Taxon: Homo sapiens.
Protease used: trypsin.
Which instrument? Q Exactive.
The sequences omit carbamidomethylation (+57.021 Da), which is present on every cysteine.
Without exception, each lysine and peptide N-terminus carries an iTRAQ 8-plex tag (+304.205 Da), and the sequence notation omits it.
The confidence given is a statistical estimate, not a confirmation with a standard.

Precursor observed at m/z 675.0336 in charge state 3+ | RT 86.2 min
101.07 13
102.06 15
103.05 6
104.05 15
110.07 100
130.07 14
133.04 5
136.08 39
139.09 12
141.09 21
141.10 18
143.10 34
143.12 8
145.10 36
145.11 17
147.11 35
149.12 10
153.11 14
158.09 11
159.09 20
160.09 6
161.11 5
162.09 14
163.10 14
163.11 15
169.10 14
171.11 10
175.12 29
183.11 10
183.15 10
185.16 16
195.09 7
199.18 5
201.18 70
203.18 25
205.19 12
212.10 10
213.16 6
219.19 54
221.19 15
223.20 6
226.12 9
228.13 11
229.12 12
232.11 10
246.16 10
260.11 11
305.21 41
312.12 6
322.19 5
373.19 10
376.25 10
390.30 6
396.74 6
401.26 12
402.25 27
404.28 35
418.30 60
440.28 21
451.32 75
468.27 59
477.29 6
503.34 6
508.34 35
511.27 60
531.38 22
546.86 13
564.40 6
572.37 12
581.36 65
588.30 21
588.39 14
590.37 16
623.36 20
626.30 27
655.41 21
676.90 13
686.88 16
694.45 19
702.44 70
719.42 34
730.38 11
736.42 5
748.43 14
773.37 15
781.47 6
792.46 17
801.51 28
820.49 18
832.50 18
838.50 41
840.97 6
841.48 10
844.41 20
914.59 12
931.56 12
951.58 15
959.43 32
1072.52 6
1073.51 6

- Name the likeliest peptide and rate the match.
  YLLSGLLDAFDGHAAR, probability 0.99

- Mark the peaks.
  y(1): 175.12
y(2): 246.16
y(5): 511.27
y(6): 626.30
y(7): 773.37
y(8): 844.41
y(9): 959.43
y(10): 1072.52
b(1): 468.27
b(2): 581.36
b(3): 694.45
b(4): 781.47
b(5): 838.50
b(6): 951.58
y(1)-NH3: 158.09
b(5)-H2O: 820.49
a(1): 440.28
immonium H: 110.07
immonium Y: 136.08
y(10) isotope: 1073.51

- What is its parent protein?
  CDP-diacylglycerol--inositol 3-phosphatidyltransferase (CDIPT, O14735), residues 40 to 55.

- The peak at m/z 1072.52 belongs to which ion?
  The peak at m/z 1072.52 belongs to y(10), i.e. the last 10 residues (LDAFDGHAAR), charge 1+.

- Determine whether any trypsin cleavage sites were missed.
  None were missed.

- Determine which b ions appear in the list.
  b1, b2, b3, b4, b5 and b6.